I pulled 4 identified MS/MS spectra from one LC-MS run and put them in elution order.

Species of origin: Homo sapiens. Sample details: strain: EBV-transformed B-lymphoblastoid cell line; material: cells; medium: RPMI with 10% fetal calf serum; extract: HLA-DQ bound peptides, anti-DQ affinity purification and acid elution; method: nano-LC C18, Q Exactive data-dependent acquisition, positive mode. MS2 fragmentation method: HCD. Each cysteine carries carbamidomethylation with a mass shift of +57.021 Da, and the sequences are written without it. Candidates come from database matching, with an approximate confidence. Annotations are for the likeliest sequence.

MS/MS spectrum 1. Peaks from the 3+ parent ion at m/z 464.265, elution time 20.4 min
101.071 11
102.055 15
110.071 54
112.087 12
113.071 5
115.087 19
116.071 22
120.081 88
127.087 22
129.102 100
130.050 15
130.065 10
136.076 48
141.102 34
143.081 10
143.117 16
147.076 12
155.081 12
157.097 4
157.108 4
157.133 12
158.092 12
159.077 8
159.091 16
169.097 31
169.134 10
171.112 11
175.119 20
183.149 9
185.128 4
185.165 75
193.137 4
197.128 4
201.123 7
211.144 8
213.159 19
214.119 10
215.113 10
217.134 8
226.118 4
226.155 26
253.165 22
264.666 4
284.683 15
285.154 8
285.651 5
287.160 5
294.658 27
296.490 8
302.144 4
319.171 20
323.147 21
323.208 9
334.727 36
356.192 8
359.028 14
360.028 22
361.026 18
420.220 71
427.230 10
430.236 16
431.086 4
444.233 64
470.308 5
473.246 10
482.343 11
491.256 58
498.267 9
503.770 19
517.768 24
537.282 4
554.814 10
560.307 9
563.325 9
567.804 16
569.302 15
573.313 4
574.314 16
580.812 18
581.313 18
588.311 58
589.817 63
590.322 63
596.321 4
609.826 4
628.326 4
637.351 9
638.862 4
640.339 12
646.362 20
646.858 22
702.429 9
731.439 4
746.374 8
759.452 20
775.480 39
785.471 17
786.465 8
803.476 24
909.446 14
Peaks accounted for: 175.119 (y1); 319.171 (y3); 420.220 (y4); 491.256 (y5); 588.311 (y6); 294.658 (y6++); 746.374 (y8); 909.446 (y9); 589.817 (y11++); 646.362 (y12++); 213.159 (b2); 482.343 (b4); 323.208 (b5++); 702.429 (b6); 803.476 (b7); 157.108 (y1-H2O); 158.092 (y1-NH3); 215.113 (y2-NH3); 302.144 (y3-NH3); 473.246 (y5-H2O); 285.651 (y6-H2O++); 580.812 (y11-H2O++); 637.351 (y12-H2O++); 785.471 (b7-H2O); 185.165 (a2); 775.480 (a7); 112.087 (imm(R-NH3)); 136.076 (imm(Y)); 581.313 (y11-H2O++ isotope); 590.322 (y11++ isotope); 646.858 (y12++ isotope)
Candidate: VILRYGTPATSGR
Match probability: 99%
Could also be: n/a
Formula: C61H103N19O18 | Backbone bonds with an ion: 10 of 12

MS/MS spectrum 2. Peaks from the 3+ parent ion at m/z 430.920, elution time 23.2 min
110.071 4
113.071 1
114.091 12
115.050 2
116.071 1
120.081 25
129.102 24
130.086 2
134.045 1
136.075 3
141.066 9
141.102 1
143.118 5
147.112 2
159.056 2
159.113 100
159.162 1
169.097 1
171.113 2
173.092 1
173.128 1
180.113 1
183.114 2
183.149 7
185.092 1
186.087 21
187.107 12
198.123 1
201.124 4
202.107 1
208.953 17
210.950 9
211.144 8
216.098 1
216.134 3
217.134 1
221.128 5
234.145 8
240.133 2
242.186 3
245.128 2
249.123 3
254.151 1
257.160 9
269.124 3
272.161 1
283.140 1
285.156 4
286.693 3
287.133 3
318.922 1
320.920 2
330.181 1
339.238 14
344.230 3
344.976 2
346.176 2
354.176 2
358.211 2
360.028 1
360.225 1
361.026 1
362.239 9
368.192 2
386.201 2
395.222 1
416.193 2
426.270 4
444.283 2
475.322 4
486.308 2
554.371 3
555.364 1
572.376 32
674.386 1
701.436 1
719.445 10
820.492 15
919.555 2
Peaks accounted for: 147.112 (y1); 234.145 (y2); 362.239 (y3); 475.322 (y4); 572.376 (y5); 286.693 (y5++); 719.445 (y6); 360.225 (y6++); 820.492 (y7); 919.555 (y8); 187.107 (b2); 129.102 (y1-H2O); 130.086 (y1-NH3); 344.230 (y3-H2O); 554.371 (y5-H2O); 701.436 (y6-H2O); 169.097 (b2-H2O); 283.140 (b4-H2O); 354.176 (b5-H2O); 159.113 (a2); 216.134 (a3); 115.050 (internal GG); 143.118 (internal AV-CO); 171.113 (internal AV); 173.128 (internal VT-CO); 183.114 (internal VT-H2O); 183.149 (internal PL-CO); 186.087 (internal GGA); 201.124 (internal VT); 211.144 (internal PL); 217.134 (internal FP-CO); 221.128 (internal TF-CO); 242.186 (internal LK); 245.128 (internal FP); 249.123 (internal TF); 254.151 (internal AVT-H2O); 272.161 (internal AVT); 285.156 (internal VGGA); 339.238 (internal PLK); 346.176 (internal TFP); 358.211 (internal FPL); 426.270 (internal PLKS); 486.308 (internal FPLK); 120.081 (imm(F))
Candidate: SVGGAVTFPLKSK
Match probability: 99%
Could also be: n/a
Formula: C59H99N15O17 | Backbone bonds with an ion: 9 of 12

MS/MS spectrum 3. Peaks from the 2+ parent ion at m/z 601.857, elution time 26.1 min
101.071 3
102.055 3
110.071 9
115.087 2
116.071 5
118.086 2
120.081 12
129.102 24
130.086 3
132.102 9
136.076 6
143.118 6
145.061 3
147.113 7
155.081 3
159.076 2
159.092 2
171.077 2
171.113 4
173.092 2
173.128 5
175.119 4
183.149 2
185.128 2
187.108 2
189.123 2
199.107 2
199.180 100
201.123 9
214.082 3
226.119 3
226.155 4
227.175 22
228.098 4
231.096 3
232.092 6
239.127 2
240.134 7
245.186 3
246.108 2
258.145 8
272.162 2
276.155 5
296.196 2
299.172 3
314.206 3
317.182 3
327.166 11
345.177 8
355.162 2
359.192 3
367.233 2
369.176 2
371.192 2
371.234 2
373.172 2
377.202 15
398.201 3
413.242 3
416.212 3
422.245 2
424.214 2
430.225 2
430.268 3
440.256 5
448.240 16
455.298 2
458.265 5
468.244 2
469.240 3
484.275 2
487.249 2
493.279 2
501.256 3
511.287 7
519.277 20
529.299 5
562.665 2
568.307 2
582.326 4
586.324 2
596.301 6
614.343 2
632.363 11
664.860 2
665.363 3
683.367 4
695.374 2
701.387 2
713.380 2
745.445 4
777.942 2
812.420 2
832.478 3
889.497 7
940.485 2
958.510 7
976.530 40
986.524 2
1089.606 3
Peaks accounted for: 147.113 (y1); 276.155 (y2); 377.202 (y3); 448.240 (y4); 519.277 (y5); 632.363 (y6); 745.445 (y7); 832.478 (y8); 889.497 (y9); 976.530 (y10); 1089.606 (y11); 227.175 (b2); 314.206 (b3); 458.265 (b5); 129.102 (y1-H2O); 130.086 (y1-NH3); 258.145 (y2-H2O); 359.192 (y3-H2O); 430.225 (y4-H2O); 296.196 (b3-H2O); 199.180 (a2); 430.268 (a5); 145.061 (internal SG); 155.081 (internal AT-H2O); 173.092 (internal AT); 173.128 (internal IS-CO); 185.128 (internal LA); 201.123 (internal IS); 214.082 (internal SGS-H2O); 231.096 (internal TE); 232.092 (internal SGS); 345.177 (internal ISGS); 373.172 (internal AATE); 102.055 (imm(E))
Candidate: IISGSLLAATEK
Match probability: 99%
Could also be: n/a
Formula: C53H95N13O18 | Backbone bonds with an ion: 11 of 11

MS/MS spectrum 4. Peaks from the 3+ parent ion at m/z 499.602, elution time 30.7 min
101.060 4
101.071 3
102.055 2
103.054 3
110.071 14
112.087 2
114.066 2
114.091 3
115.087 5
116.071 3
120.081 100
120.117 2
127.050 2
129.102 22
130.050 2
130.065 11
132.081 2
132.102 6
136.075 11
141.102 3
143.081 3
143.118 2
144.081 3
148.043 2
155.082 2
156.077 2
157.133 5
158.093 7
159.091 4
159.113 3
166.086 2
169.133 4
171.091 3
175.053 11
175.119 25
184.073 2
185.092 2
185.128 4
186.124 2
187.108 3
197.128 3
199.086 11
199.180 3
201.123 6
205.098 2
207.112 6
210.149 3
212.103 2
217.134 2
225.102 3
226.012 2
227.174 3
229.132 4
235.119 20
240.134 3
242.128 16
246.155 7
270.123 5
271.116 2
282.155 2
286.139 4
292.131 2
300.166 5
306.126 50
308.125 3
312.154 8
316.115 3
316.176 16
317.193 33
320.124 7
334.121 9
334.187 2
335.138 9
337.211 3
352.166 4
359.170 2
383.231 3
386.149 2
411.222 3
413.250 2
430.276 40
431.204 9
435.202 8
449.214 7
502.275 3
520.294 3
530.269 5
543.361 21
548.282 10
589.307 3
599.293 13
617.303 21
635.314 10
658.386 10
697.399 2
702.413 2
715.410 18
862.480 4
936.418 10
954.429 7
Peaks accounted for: 175.119 (y1); 246.155 (y2); 317.193 (y3); 430.276 (y4); 543.361 (y5); 658.386 (y6); 715.410 (y7); 862.480 (y8); 235.119 (b2); 334.187 (b3); 449.214 (b4); 548.282 (b5); 635.314 (b6); 954.429 (b9); 158.093 (y1-NH3); 229.132 (y2-NH3); 300.166 (y3-NH3); 413.250 (y4-NH3); 697.399 (y7-H2O); 316.176 (b3-H2O); 431.204 (b4-H2O); 530.269 (b5-H2O); 617.303 (b6-H2O); 936.418 (b9-H2O); 115.087 (internal AA-CO); 143.081 (internal AA); 157.133 (internal LA-CO); 159.113 (internal VS-CO); 169.133 (internal PV-CO); 185.128 (internal LA); 187.108 (internal VS); 197.128 (internal PV); 199.180 (internal LL-CO); 205.098 (internal FG); 227.174 (internal LL); 286.139 (internal GDL); 292.131 (internal SFG); 312.154 (internal PVD); 320.124 (internal FGD); 411.222 (internal PVDV); 110.071 (imm(H)); 112.087 (imm(R-NH3)); 120.081 (imm(F))
Candidate: HPVDVSFGDLLAAR
Match probability: 99%
Could also be: n/a
Formula: C67H105N19O20 | Backbone bonds with an ion: 12 of 13